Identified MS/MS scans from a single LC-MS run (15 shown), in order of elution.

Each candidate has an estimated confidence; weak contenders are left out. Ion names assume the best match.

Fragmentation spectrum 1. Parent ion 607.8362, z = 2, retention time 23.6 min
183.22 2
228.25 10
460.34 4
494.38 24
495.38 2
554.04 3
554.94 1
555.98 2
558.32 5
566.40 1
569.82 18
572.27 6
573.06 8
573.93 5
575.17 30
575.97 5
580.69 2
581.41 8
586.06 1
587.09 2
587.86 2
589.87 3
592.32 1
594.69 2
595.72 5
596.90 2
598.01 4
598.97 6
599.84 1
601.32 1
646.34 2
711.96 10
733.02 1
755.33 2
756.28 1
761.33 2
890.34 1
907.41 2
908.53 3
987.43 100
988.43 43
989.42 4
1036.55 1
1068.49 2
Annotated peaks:
987.43	y9
988.43	y9 13C
575.17	y5
494.38	y9 2+
228.25	b2
598.97	precursor-H2O 2+
575.97	y5 13C
460.34	y4
1068.49	b10
755.33	b7
646.34	y6
756.28	b7 13C
Best candidate: VKPEDADSIIK
Confidence: 99%
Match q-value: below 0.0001

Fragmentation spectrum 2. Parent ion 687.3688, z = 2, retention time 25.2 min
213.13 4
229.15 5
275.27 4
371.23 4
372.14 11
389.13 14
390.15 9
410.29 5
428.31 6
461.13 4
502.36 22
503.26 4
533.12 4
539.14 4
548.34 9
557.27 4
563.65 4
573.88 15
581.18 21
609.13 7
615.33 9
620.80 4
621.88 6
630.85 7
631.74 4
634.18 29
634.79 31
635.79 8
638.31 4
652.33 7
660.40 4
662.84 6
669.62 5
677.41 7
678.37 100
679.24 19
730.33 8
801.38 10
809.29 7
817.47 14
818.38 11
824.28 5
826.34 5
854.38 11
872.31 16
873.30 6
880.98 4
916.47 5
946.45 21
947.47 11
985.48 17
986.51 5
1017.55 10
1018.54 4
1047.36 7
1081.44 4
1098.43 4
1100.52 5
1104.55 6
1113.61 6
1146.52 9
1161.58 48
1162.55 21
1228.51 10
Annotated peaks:
678.37	precursor-H2O 2+
1161.58	y11
502.36	y4
1162.55	y11 13C
581.18	y11 2+
946.45	y8
985.48	b10
872.31	b9
817.47	y7
389.13	y3
372.14	y3-NH3
854.38	b9-H2O
947.47	y8 13C
1017.55	y9
615.33	y5
730.33	y6
630.85	y12 2+
873.30	b9 13C
1104.55	y10
1113.61	b11
428.31	b5
410.29	b5-H2O
986.51	b10 13C
213.13	b2
503.26	y4 13C
557.27	b6
1018.54	y9 13C
371.23	y3-H2O
Best candidate: IVGSAESDIIQNK
Confidence: 99%
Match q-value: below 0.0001

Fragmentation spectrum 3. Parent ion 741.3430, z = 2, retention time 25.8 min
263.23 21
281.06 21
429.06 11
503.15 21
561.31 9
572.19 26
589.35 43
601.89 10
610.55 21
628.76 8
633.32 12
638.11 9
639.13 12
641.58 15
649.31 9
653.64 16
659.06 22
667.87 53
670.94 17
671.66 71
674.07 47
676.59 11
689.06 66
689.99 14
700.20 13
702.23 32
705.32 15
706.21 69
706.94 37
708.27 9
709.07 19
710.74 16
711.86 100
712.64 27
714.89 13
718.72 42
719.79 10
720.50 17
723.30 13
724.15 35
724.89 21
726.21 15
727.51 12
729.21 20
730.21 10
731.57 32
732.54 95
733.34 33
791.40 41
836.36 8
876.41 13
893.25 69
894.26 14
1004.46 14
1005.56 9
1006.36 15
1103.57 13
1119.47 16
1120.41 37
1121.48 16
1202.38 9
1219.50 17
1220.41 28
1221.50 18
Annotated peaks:
732.54	precursor-H2O 2+
893.25	y8
667.87	b12 2+
589.35	b5
1120.41	y10
1220.41	b11
572.19	b5-NH3
263.23	b2
1221.50	b11 13C
1219.50	y11
1121.48	y10 13C
1119.47	b10
1006.36	y9
1004.46	b9
894.26	y8 13C
1202.38	b11-H2O or y11-NH3
561.31	a5
1005.56	b9 13C
708.27	y6
836.36	y7
Best candidate: YVVNLGKDDDTNE
Confidence: 99%
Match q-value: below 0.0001

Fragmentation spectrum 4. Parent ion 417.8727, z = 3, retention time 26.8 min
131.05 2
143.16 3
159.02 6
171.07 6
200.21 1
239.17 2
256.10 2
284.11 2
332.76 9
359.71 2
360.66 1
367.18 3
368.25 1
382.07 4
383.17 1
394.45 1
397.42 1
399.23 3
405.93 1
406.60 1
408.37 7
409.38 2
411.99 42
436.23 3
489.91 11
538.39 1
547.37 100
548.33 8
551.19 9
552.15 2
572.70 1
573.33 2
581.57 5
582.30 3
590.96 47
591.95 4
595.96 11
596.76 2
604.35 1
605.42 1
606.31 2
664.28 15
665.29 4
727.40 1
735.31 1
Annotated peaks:
547.37	y9 2+
590.96	y10 2+
411.99	precursor-H2O 3+
489.91	y8 2+
159.02	b2
367.18	y3
131.05	a2
359.71	y6 2+
368.25	y3 13C
Best candidate: ASDFLHVDYGK
Confidence: 99%
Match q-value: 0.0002

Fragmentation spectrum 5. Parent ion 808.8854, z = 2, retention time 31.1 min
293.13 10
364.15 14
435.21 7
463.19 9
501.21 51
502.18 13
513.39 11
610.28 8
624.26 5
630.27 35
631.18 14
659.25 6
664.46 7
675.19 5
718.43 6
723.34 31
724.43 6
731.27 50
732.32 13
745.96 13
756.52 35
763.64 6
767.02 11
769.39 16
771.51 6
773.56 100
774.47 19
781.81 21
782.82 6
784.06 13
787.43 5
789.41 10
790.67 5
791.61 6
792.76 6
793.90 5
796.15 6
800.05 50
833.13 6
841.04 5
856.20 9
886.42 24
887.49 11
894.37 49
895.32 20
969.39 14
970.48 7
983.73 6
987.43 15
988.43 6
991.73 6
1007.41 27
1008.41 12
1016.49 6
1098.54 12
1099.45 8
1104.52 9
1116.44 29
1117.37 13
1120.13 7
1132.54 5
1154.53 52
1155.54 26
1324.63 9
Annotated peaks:
1154.53	y9
501.21	y4
731.27	y6
800.05	precursor-H2O 2+
894.37	y7
630.27	y5
723.34	b6
1116.44	b9
1007.41	y8
1155.54	y9 13C
886.42	b7
895.32	y7 13C
987.43	b8
631.18	y5 13C
969.39	b8-H2O
364.15	b3
502.18	y4 13C
732.32	y6 13C
1117.37	b9 13C
1008.41	y8 13C
1098.54	b9-H2O
887.49	b7 13C
293.13	b2
463.19	b4
1324.63	y11
1099.45	b9-H2O 13C
610.28	b5
970.48	b8-H2O 13C
435.21	a4
988.43	b8 13C
718.43	y12-H2O 2+
724.43	b6 13C
Best candidate: YEAVFLYTEPNDR
Confidence: 99%
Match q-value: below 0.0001

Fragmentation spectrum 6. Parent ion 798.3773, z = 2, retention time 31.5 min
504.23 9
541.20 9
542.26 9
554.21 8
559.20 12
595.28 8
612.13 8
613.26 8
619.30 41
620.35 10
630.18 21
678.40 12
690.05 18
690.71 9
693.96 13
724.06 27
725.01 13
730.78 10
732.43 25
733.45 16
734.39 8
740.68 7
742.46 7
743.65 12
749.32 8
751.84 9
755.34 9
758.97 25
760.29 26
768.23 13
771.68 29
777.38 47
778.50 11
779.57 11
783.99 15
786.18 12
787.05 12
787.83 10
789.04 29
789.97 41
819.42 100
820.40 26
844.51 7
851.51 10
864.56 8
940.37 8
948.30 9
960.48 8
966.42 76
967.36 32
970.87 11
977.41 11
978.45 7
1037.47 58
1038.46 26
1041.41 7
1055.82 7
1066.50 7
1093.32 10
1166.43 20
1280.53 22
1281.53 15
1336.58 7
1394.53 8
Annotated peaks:
819.42	y7
966.42	y8
1037.47	y9
777.38	b7
619.30	y5
967.36	y8 13C
1038.46	y9 13C
760.29	b7-NH3
820.40	y7 13C
732.43	y6
1280.53	y11
630.18	b6
1166.43	y10
1281.53	y11 13C
559.20	b5
977.41	b9
778.50	b7 13C
620.35	y5 13C
542.26	b5-NH3
504.23	y4
541.20	b5-H2O
613.26	b6-NH3
612.13	b6-H2O
960.48	b9-NH3
864.56	b8
978.45	b9 13C
1336.58	b12
Best candidate: TDVNEAFSLDEDLK
Confidence: 99%
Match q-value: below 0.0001

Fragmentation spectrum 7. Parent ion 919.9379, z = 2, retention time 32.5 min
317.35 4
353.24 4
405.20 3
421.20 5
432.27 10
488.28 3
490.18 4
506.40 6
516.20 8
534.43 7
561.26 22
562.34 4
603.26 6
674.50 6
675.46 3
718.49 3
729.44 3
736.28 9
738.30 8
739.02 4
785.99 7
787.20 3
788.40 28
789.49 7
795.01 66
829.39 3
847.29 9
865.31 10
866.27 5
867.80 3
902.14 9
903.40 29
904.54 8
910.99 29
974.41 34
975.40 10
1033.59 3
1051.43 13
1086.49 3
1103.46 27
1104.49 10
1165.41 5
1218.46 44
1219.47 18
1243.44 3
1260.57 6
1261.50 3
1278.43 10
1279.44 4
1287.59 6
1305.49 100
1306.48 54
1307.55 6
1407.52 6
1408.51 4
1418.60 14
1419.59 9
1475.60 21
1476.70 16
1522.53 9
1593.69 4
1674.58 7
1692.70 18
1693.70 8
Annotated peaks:
1305.49	y12
795.01	y15 2+
1306.48	y12 13C
1218.46	y11
974.41	y9
903.40	y8
910.99	precursor-H2O 2+
788.40	y7
1103.46	y10
561.26	y5
1475.60	y14
1692.70	b16
1219.47	y11 13C
1476.70	y14 13C
1418.60	y13
1051.43	b10
1278.43	b12
975.40	y9 13C
865.31	b8
432.27	y4
1104.49	y10 13C
847.29	b8-H2O
736.28	b7
1522.53	b14
1419.59	y13 13C
738.30	y14 2+
516.20	b5-H2O
1693.70	b16 13C
904.54	y8 13C
1674.58	b16-H2O
789.49	y7 13C
674.50	y6
1260.57	b12-H2O
1407.52	b13
603.26	b6-H2O
1287.59	y12-H2O
866.27	b8 13C
421.20	b4
1165.41	b11
1593.69	b15
1408.51	b13 13C
562.34	y5 13C
317.35	y3
1279.44	b12 13C
675.46	y6 13C
829.39	y16-H2O 2+
1086.49	y10-NH3
Best candidate: YSLGLSDEADNIEDAVK
Confidence: 99%
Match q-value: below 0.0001

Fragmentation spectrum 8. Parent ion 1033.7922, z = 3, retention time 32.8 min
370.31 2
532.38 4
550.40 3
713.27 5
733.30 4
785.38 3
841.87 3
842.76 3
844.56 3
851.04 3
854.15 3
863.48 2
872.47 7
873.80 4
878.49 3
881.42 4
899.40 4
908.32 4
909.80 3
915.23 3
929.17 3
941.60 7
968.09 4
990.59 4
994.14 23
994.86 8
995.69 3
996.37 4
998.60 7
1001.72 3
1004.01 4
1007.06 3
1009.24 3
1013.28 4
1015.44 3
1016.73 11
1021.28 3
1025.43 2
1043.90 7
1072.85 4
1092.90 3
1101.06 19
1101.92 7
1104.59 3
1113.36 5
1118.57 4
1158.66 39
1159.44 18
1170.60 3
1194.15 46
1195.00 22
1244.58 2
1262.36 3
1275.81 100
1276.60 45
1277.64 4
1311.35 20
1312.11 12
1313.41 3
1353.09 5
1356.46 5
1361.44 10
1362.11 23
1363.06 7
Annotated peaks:
1275.81	y22 2+
1194.15	y21 2+
1158.66	y20 2+
994.14	y17 2+
1311.35	y23 2+
1101.06	y19 2+
1361.44	y24 2+
872.47	y15 2+
713.27	b6
1113.36	b10
1356.46	b12
733.30	y7
873.80	b15 2+
996.37	b9-H2O
899.40	b8
Best candidate: YDVTAYADDVNENFEAYEEKPVSM[+15.9949]AGR
Confidence: 90%
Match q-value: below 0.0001

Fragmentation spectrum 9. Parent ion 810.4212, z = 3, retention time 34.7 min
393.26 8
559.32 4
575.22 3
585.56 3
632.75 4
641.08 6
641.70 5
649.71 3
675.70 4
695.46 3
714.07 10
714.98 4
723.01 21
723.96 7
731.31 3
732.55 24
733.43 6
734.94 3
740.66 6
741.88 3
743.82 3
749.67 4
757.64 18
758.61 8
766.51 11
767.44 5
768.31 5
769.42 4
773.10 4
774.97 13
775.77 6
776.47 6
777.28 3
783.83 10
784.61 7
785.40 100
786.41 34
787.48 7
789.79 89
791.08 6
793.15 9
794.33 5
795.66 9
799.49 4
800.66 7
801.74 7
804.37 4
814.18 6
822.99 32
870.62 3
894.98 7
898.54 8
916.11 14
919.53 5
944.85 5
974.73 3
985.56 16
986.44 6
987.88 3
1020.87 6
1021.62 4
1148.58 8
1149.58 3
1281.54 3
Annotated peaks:
785.40	y7
786.41	y7 13C
822.99	b14 2+
723.01	b12 2+
985.56	y9
766.51	b13 2+
714.07	b12-H2O 2+
393.26	y7 2+
1148.58	y10
898.54	y8
986.44	y9 13C
559.32	y5
1149.58	y10 13C
1281.54	b11
695.46	y12 2+
Best candidate: FDNLHLQGDQLYSLPEGITLR
Confidence: 90%
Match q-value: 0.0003

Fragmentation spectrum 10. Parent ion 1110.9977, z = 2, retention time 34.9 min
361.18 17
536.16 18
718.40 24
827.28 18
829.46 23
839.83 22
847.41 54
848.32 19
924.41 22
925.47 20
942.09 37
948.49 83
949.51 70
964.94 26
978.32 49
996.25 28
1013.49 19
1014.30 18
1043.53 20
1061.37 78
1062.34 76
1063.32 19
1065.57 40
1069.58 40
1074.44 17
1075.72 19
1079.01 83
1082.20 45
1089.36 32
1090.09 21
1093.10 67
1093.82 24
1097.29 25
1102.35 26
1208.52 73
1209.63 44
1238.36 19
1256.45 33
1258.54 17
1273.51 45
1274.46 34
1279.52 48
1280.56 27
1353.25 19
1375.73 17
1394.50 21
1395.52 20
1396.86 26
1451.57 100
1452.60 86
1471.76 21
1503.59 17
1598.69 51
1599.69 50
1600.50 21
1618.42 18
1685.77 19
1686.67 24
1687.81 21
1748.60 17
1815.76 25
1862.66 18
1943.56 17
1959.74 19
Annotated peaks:
1451.57	y13
1452.60	y13 13C
948.49	y8
1061.37	y9
1208.52	y10
847.41	y7
1598.69	y14
1599.69	y14 13C
1279.52	y11
1273.51	b11
1209.63	y10 13C
942.09	b8
1274.46	b11 13C
1256.45	b11-NH3
996.25	b9-NH3
1280.56	y11 13C
964.94	y17 2+
1686.67	y15 13C
718.40	y6
829.46	y7-H2O
924.41	b8-H2O
1394.50	y12
1395.52	y12 13C
1043.53	y9-H2O
848.32	y7 13C
1959.74	b17
1685.77	y15
1013.49	b9
1618.42	b14
827.28	b7
536.16	b4
361.18	y3
1503.59	b13
Best candidate: YENESFGDAFLTEDEIVDK
Confidence: 99%
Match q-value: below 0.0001

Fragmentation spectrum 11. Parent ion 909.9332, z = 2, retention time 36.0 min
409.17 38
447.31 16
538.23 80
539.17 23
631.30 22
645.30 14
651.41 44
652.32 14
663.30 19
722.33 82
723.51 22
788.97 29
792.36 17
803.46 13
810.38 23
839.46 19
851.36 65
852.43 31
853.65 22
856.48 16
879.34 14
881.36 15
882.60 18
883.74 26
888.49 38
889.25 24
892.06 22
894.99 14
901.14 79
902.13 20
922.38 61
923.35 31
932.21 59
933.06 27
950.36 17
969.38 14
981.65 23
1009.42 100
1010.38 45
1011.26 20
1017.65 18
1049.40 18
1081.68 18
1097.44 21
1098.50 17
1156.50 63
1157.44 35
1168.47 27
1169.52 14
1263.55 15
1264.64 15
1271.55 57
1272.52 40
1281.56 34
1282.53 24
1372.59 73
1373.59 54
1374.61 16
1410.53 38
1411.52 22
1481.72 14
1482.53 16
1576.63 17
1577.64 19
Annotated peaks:
1009.42	y9
722.33	y6
538.23	y4
901.14	precursor-H2O 2+
1372.59	y12
851.36	y7
1156.50	y10
922.38	y8
1271.55	y11
1373.59	y12 13C
1010.38	y9 13C
651.41	y5
1272.52	y11 13C
1410.53	b13
409.17	y3
1157.44	y10 13C
1281.56	b12
923.35	y8 13C
852.43	y7 13C
788.97	y14 2+
1168.47	b11
1282.53	b12 13C
810.38	b7
539.17	y4 13C
723.51	y6 13C
1411.52	b13 13C
1097.44	b10
1577.64	y14 13C
663.30	b6
950.36	b9-H2O
1576.63	y14
792.36	b7-H2O
1098.50	b10 13C
447.31	b4
1263.55	b12-H2O
1264.64	b12-H2O 13C
645.30	b6-H2O
1169.52	b11 13C
652.32	y5 13C
879.34	b8-H2O
1481.72	b14
Best candidate: IEGFTDFSAEALEAYR
Confidence: 99%
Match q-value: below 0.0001

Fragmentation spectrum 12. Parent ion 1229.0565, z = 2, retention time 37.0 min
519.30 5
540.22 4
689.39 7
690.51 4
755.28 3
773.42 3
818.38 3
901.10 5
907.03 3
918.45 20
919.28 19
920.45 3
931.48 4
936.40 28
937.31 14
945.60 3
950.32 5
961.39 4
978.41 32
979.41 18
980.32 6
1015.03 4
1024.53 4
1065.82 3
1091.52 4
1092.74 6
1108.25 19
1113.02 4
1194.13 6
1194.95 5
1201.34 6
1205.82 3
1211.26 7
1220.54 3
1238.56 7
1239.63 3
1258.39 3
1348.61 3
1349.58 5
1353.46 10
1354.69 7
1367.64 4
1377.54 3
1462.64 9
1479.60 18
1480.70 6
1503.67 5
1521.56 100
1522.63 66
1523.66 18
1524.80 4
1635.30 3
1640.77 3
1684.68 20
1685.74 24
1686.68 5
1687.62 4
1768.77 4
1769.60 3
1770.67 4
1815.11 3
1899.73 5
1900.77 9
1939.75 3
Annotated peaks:
1521.56	y13
1522.63	y13 13C
978.41	y8
936.40	b7
1685.74	y14 13C
1684.68	y14
918.45	b7-H2O
1108.25	y18 2+
979.41	y8 13C
1479.60	b12
937.31	b7 13C
1353.46	y11
1462.64	b12-NH3
1238.56	y10
689.39	y6
1480.70	b12 13C
950.32	y16 2+
1503.67	y13-H2O
519.30	y4
1899.73	y16
1349.58	b11-NH3
1091.52	y9
1768.77	b14
961.39	y8-NH3
1015.03	y17 2+
690.51	y6 13C
540.22	b4-H2O
773.42	b6
907.03	y15 2+
818.38	y7
1239.63	y10 13C
1348.61	b11-H2O
1769.60	b14 13C
755.28	b6-H2O
Best candidate: ELWESQYPADFIC[+57.0215]EGIDQTR
Confidence: 99%
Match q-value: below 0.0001

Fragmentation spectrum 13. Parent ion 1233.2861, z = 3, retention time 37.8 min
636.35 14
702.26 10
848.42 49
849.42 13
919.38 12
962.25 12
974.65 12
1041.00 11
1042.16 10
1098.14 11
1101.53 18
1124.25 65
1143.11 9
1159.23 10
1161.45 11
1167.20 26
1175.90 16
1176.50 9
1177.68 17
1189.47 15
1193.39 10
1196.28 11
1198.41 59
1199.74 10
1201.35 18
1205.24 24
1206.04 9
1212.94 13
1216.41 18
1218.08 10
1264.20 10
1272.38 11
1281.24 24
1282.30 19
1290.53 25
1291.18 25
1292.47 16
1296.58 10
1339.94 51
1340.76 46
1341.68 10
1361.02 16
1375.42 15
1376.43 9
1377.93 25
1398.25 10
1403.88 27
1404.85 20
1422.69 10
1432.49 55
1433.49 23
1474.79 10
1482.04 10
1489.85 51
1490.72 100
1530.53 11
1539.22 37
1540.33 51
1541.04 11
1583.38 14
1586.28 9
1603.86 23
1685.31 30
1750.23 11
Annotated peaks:
1432.49	y28 2+
1489.85	y29 2+
1339.94	y25 2+
848.42	y8
1539.22	y30 2+
1685.31	y32 2+
1403.88	y27 2+
1290.53	y24 2+
1101.53	b11-H2O
1175.90	y22 2+
1189.47	y11
1375.42	y26 2+
636.35	y6
849.42	y8 13C
919.38	y17 2+
1041.00	y19 2+
1199.74	y34 3+
702.26	b6-H2O
Best candidate: TVEYQVDGGAVQTGVLDENSVLSFDLLPDGPHGIR
Confidence: 90%
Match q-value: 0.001

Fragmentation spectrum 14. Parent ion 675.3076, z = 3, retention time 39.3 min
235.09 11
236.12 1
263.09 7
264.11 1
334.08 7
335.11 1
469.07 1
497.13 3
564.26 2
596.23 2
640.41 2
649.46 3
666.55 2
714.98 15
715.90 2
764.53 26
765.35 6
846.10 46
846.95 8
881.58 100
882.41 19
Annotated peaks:
881.58	y14 2+
846.10	y13 2+
764.53	y12 2+
714.98	y11 2+
235.09	a2
263.09	b2
334.08	b3
497.13	b4
649.46	y10 2+
596.23	b5
Best candidate: DFAYVMEELLQEDEHR
Confidence: 90%
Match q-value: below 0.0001

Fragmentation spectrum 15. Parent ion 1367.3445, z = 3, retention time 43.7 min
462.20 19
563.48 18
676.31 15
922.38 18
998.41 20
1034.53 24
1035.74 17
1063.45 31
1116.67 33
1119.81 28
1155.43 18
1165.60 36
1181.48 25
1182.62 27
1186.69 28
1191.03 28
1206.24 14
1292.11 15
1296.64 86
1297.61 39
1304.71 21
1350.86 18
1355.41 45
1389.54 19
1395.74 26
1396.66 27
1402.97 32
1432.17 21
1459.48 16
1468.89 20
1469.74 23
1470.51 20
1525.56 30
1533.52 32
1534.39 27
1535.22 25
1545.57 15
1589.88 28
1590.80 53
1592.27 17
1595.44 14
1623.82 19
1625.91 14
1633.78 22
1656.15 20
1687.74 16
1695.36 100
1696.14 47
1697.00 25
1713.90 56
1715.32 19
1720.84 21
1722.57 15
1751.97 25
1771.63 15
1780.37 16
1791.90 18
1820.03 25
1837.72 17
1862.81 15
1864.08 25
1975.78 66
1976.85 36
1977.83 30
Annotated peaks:
1296.64	y12
1297.61	y12 13C
1165.60	b23-H2O 2+
1402.97	b27 2+
1533.52	y29 2+
1063.45	y20 2+
1119.81	y21 2+
1191.03	y23 2+
1589.88	y30 2+
1396.66	y13 13C
1395.74	y13
1820.03	b35 2+
1181.48	y11
1034.53	y10
1720.84	b16
998.41	y19 2+
1468.89	y28 2+
462.20	y4
1623.82	y15
1155.43	y22 2+
563.48	y5
1791.90	b17
922.38	b9
1780.37	y34 2+
676.31	y6
1862.81	b18
1625.91	b31-H2O 2+
Best candidate: NSINIGLPILEC[+57.0215]PEAVAAIEAGDEVEVDFDSGVITDVTK
Confidence: 90%
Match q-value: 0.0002

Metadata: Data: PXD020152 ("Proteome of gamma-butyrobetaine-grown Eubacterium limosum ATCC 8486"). Sample origin: Eubacterium limosum. Cells lysed (RIPA, urea/thiourea), TCA precipitated, reduced, alkylated, trypsin digested; online 2D LC (high-pH C18 in 8 fractions, then low-pH C18) on Orbitrap Fusion, data-dependent MS/MS. Experimental condition: strain: ATCC 8486; genome: CP019962.1; material: cells; treatment: gamma-butyrobetaine as growth substrate; dose: 50 mM; medium: defined anaerobic low salt medium. The proteins underwent trypsin digestion. What were the spectra measured on? Orbitrap Fusion. The fragment scans are low resolution (about ±0.5 m/z).